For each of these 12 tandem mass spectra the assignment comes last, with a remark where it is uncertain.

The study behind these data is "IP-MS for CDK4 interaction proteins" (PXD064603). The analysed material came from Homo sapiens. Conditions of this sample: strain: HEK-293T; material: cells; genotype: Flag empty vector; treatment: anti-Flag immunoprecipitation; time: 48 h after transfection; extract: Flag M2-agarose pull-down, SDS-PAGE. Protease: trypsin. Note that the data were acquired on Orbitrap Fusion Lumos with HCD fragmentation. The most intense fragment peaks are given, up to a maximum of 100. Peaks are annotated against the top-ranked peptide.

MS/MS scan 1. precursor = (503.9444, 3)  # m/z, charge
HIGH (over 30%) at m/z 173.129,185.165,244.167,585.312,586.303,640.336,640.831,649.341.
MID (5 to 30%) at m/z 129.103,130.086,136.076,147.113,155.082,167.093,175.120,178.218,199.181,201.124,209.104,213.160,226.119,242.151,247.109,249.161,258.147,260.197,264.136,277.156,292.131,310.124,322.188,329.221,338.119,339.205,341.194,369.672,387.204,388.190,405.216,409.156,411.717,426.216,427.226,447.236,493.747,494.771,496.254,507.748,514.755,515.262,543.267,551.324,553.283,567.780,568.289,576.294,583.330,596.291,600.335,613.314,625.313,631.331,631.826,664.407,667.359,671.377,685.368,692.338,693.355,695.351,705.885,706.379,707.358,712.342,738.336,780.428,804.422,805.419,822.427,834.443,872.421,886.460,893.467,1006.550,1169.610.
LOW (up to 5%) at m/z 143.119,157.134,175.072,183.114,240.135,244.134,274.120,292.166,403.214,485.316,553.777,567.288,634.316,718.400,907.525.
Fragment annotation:
147.113 y1
341.194 y2
515.262 y4
586.303 y5
685.368 y6
822.427 y7
411.717 y7 2+
893.467 y8
447.236 y8 2+
1006.550 y9
1169.610 y10
585.312 y10 2+
649.341 y11 2+
705.885 y12 2+
213.160 b2
129.103 y1-H2O
130.086 y1-NH3
568.289 y5-H2O
667.359 y6-H2O
804.422 y7-H2O
494.771 y9-H2O 2+
640.336 y11-H2O 2+
640.831 y11-NH3 2+
600.335 b5-NH3
671.377 b6-NH3
185.165 a2
175.072 int SS
209.104 int AH
240.135 int VAS-H2O
242.151 int IQ
249.161 int YL-CO
258.147 int VAS
264.136 int QY-CO
277.156 int YL
292.131 int QY
322.188 int LAH
405.216 int IQY
136.076 immonium Y
Candidates:
1. VIQYLAHVASSH[Carbamidomethyl]K 90%
Formula: C68H108N20O19
Intensity explained: 58%

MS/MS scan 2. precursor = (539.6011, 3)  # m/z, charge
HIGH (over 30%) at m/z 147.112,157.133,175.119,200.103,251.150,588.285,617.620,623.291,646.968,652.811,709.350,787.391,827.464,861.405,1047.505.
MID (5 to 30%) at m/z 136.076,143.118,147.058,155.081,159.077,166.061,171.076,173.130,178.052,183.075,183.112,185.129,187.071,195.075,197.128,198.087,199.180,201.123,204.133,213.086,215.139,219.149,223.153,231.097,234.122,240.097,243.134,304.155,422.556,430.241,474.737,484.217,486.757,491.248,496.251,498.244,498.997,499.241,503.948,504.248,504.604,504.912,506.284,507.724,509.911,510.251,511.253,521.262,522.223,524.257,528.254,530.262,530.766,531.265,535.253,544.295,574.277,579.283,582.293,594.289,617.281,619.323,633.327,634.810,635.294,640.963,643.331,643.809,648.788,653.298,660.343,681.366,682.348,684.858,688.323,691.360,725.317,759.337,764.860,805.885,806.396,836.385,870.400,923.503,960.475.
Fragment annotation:
175.119 y1
861.405 y6
960.475 y7
1047.505 y8
524.257 y8 2+
588.285 y9 2+
652.811 y10 2+
709.350 y11 2+
200.103 b2
579.283 y9-H2O 2+
764.860 y12-NH3 2+
183.075 b2-NH3
Candidates:
1. AQLEQSVEE[Carbamidomethyl]NKER 30%
2. AQLEQSVE[Carbamidomethyl]ENKER 30%
3. AQLEQSVEENK[Carbamidomethyl]ER 10%
4. AQLEQSVEENKE[Carbamidomethyl]R 5%
These differ only in where the modification sits.

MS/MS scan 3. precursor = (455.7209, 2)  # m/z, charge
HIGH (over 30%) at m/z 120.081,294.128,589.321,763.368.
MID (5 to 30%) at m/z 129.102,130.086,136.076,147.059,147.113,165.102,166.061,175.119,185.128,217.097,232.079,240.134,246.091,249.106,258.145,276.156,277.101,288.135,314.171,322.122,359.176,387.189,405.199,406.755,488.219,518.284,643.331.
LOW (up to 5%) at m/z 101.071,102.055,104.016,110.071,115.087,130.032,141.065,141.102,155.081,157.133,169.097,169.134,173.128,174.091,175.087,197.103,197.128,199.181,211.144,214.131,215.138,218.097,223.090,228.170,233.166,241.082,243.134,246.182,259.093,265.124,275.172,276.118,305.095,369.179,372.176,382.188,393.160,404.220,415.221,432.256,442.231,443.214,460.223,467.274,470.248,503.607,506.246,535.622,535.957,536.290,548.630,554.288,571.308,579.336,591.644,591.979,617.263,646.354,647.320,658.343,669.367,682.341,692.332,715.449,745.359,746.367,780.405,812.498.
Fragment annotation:
147.113 y1
276.156 y2
405.199 y3
518.284 y4
589.321 y5
763.368 y6
382.188 y6 2+
322.122 b2
393.160 b3
506.246 b4
129.102 y1-H2O
130.086 y1-NH3
258.145 y2-H2O
387.189 y3-H2O
571.308 y5-H2O
745.359 y6-H2O
294.128 a2
157.133 int AL-CO
185.128 int AL
215.138 int LE-CO
218.097 int C[Propionamide]A-CO
241.082 int EE-H2O
243.134 int LE
246.091 int C[Propionamide]A
259.093 int EE
314.171 int ALE
359.176 int C[Propionamide]AL
372.176 int LEE
443.214 int ALEE
488.219 int C[Propionamide]ALE
102.055 immonium E
120.081 immonium F
Candidates:
1. FC[Propionamide]ALEEK 90%
Formula: C40H63N9O13S
Intensity explained: 67%

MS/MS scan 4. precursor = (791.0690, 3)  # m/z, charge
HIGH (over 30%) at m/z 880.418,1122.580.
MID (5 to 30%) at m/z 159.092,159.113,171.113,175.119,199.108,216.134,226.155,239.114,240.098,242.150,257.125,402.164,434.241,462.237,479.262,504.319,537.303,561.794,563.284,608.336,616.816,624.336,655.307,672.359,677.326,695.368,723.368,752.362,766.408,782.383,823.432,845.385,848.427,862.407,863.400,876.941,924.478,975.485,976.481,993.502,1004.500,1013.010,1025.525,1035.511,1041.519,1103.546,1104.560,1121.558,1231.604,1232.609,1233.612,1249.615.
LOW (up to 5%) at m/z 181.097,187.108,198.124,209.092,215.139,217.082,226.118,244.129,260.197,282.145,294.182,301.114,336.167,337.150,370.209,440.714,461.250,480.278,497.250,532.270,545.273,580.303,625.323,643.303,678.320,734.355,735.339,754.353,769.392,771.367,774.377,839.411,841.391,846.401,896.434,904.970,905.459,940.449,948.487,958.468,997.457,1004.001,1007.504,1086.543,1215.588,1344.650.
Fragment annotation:
260.197 y2
480.278 y4
537.303 y5
624.336 y6
695.368 y7
766.408 y8
823.432 y9
924.478 y10
1025.525 y11
1122.580 y12
561.794 y12 2+
226.118 b2
479.262 b5
580.303 b6
752.362 b8
880.418 b9
993.502 b10
1121.558 b11
1249.615 b12
1007.504 y11-H2O
1104.560 y12-H2O
1233.612 y13-NH3
616.816 y13-H2O 2+
209.092 b2-NH3
461.250 b5-H2O
462.237 b5-NH3
563.284 b6-NH3
677.326 b7-H2O
734.355 b8-H2O
735.339 b8-NH3
862.407 b9-H2O
863.400 b9-NH3
975.485 b10-H2O
976.481 b10-NH3
1103.546 b11-H2O
1231.604 b12-H2O
198.124 a2
171.113 int PT-CO
181.097 int PT-H2O
199.108 int PT
217.082 int TN[Deamidated]
242.150 int QL
257.125 int QQ
301.114 int N[Deamidated]GQ
370.209 int QLQ
402.164 int TN[Deamidated]GQ
Candidates:
1. QPGPVTN[Deamidated]GQLQQPTTGAASGGYIK 99%
Formula: C102H163N29O36
Intensity explained: 64%

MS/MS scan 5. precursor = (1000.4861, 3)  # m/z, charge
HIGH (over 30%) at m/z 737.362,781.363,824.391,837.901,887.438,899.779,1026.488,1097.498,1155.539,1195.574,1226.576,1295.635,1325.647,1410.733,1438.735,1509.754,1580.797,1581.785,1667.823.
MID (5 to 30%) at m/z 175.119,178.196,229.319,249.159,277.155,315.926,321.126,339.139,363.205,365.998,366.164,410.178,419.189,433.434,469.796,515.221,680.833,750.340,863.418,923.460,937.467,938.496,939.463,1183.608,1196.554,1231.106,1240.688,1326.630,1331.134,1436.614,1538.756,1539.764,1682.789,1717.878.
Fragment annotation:
175.119 y1
419.189 y3
750.340 y6
863.418 y7
1026.488 y8
1155.539 y9
1226.576 y10
1325.647 y11
1438.735 y12
1509.754 y13
1580.797 y14
1667.823 y15
1231.106 y22 2+
1295.635 y23 2+
1331.134 y24 2+
339.139 b3
410.178 b4
1195.574 b11
781.363 b15 2+
837.901 b16 2+
887.438 b17 2+
321.126 b3-H2O
249.159 int YL-CO
277.155 int YL
Candidates:
1. SNHAEAAQC[Propionamide]LVHSAALVAEYLSMLEDR 65%

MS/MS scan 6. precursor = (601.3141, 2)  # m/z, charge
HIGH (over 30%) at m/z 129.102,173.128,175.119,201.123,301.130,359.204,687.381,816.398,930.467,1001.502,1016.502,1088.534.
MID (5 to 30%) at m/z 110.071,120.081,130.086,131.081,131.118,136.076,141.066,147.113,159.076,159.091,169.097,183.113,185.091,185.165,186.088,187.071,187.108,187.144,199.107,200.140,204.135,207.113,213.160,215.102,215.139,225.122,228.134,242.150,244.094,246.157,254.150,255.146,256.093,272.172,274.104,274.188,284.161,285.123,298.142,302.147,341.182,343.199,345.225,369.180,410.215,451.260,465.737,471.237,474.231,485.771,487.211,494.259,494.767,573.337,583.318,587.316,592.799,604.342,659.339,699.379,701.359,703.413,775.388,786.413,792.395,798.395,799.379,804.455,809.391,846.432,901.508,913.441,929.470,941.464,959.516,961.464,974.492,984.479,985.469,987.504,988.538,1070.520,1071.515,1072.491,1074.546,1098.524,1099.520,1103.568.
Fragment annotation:
175.119 y1
274.188 y2
345.225 y3
573.337 y5
687.381 y6
930.467 y8
465.737 y8 2+
1001.502 y9
1088.534 y10
201.123 b2
913.441 y8-NH3
984.479 y9-NH3
1070.520 y10-H2O
1071.515 y10-NH3
183.113 b2-H2O
254.150 b3-H2O
369.180 b4-NH3
173.128 a2
592.799 p-NH3 2+
Candidates:
1. ISANENS[Formyl]LAVR 90%
Formula: C49H84N16O19
Intensity explained: 31%

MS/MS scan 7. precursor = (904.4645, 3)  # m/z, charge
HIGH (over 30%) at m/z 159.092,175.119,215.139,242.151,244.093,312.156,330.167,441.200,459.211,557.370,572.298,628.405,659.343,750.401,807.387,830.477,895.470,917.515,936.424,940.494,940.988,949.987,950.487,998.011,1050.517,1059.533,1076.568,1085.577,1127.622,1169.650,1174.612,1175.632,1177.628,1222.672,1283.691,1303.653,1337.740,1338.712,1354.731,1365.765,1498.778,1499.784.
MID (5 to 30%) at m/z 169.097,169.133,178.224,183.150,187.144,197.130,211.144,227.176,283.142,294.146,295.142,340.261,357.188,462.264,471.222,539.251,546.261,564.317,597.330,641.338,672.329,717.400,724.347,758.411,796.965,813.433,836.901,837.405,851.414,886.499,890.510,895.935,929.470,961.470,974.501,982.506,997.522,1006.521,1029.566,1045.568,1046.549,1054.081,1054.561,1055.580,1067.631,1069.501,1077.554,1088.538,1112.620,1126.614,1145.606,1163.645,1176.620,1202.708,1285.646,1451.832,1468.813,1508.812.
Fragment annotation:
175.119 y1
462.264 y4
830.477 y8
917.515 y9
1045.568 y10
1174.612 y11
1303.653 y12
1499.784 y14
750.401 y14 2+
949.987 y18 2+
1006.521 y19 2+
330.167 b3
459.211 b4
572.298 b5
813.433 b7
997.522 b9
1285.646 y12-H2O
940.988 y18-H2O 2+
998.011 y19-NH3 2+
312.156 b3-H2O
441.200 b4-H2O
950.487 y18 2+ 13C
Candidates:
1. [Formyl]-VTTEIQLPSQSPVEEQSPASLSSLR 85%
Formula: C115H191N31O44
Intensity explained: 28%

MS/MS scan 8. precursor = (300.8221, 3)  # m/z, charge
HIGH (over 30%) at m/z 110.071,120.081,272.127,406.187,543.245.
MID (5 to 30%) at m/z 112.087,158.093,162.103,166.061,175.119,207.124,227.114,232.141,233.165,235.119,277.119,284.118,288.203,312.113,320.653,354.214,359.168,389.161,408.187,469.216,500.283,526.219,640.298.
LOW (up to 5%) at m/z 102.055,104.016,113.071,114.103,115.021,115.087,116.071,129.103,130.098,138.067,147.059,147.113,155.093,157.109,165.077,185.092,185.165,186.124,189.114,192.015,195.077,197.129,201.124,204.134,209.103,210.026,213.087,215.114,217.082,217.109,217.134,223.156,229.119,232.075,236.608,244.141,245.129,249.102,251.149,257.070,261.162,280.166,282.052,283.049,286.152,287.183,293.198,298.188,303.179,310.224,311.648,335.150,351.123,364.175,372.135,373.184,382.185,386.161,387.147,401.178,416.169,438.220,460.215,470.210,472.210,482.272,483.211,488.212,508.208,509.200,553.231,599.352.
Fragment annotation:
175.119 y1
232.141 y2
406.187 y3
543.245 y4
272.127 y4 2+
640.298 y5
320.653 y5 2+
261.162 b2
157.109 y1-H2O
158.093 y1-NH3
215.114 y2-NH3
389.161 y3-NH3
526.219 y4-NH3
233.165 a2
207.124 int PH-CO
217.134 int FP-CO
232.075 int C[Propionamide]G
235.119 int PH
245.129 int FP
284.118 int HC[Propionamide]-CO
312.113 int HC[Propionamide]
382.185 int FPH
110.071 immonium H
112.087 immonium R-NH3
120.081 immonium F
Candidates:
1. LFPHC[Propionamide]GR 75%

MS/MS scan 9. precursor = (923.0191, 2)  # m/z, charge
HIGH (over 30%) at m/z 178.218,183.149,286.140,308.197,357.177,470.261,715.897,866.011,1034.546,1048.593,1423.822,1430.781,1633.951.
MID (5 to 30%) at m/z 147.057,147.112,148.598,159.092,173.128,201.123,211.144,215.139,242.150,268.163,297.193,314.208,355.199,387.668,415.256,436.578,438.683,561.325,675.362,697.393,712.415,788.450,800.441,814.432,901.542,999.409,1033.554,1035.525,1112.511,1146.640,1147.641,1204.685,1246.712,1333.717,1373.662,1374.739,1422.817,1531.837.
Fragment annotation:
561.325 y4
675.362 y5
788.450 y6
901.542 y7
1048.593 y8
1204.685 y10
1333.717 y11
1430.781 y12
715.897 y12 2+
1531.837 y13
201.123 b2
314.208 b3
415.256 b4
173.128 a2
286.140 int EGV
Candidates:
1. SILTPEGVFILNLVC[Carbamidomethyl]R[Methyl] 85%
Formula: C84H141N21O23S
Intensity explained: 33%

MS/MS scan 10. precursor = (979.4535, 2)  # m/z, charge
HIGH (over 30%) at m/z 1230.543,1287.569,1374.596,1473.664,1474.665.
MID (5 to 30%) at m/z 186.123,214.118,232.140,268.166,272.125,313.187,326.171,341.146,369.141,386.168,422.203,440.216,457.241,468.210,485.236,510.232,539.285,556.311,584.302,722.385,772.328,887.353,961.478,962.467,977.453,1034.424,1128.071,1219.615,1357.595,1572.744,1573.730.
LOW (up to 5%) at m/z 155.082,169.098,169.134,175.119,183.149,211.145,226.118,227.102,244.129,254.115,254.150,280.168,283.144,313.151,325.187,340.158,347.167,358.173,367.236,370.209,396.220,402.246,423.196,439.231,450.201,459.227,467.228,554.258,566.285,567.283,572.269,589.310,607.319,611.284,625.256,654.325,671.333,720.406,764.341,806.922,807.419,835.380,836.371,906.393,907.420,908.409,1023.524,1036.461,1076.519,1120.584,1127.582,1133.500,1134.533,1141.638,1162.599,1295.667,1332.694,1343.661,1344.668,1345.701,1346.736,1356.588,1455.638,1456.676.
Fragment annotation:
175.119 y1
232.140 y2
347.167 y3
510.232 y4
625.256 y5
772.328 y6
887.353 y7
1034.424 y8
1133.500 y9
1230.543 y10
1287.569 y11
1374.596 y12
1473.664 y13
1572.744 y14
272.125 b3
386.168 b4
485.236 b5
584.302 b6
671.333 b7
1356.588 y12-H2O
1455.638 y13-H2O
835.380 y15-NH3 2+
254.115 b3-H2O
369.141 b4-NH3
467.228 b5-H2O
468.210 b5-NH3
567.283 b6-NH3
244.129 a3
358.173 a4
457.241 a5
556.311 a6
155.082 int GP
186.123 int VN-CO
214.118 int VN
254.150 int GPV
313.187 int VNV
370.209 int GVNV
459.227 int PVFD
1474.665 y13 13C
Candidates:
1. N[Deamidated]GVNVVSGPVFDFDYDGR 95%
Formula: C87H124N22O30
Intensity explained: 70%

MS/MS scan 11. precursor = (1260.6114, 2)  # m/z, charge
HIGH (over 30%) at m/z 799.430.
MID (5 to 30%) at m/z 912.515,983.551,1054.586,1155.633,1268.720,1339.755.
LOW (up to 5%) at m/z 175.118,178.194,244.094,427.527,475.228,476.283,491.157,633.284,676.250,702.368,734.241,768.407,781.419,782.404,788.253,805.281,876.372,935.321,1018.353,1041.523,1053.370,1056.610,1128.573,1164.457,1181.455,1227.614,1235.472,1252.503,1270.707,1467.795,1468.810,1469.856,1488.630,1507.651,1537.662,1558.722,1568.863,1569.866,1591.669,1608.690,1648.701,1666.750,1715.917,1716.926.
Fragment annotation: nothing assigned
Candidates: unassigned

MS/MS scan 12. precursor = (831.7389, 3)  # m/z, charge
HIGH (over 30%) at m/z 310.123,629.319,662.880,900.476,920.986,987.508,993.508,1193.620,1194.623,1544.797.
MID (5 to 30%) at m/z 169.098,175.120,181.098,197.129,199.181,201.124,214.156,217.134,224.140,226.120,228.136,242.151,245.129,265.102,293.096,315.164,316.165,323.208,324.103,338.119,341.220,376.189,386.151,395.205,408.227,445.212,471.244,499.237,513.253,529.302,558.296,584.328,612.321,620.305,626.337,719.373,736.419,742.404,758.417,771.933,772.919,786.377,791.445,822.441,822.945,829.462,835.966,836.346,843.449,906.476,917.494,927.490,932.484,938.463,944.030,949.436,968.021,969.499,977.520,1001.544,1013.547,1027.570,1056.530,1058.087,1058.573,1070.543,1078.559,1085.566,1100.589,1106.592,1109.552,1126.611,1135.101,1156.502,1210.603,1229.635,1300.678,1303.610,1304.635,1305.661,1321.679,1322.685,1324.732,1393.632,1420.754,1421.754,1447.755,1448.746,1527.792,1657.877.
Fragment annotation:
175.120 y1
395.205 y3
629.319 y5
315.164 y5 2+
742.404 y6
843.449 y7
900.476 y8
987.508 y9
1100.589 y10
1229.635 y11
1300.678 y12
1447.755 y13
1544.797 y14
1657.877 y15
1078.559 y20 2+
719.373 y20 3+
338.119 b2
836.346 b7
949.436 b8
1393.632 b12
969.499 y9-H2O
310.123 a2
226.120 int PAG
316.165 int PFA
386.151 int PAGC[Carbamidomethyl]
445.212 int PFAE
499.237 int PAGC[Carbamidomethyl]L
558.296 int PFAEI
612.321 int PAGC[Carbamidomethyl]LL
1448.746 y13 13C
Candidates:
1. YC[Propionamide]PAGC[Carbamidomethyl]LLPFAEISGTIPHGYR 75%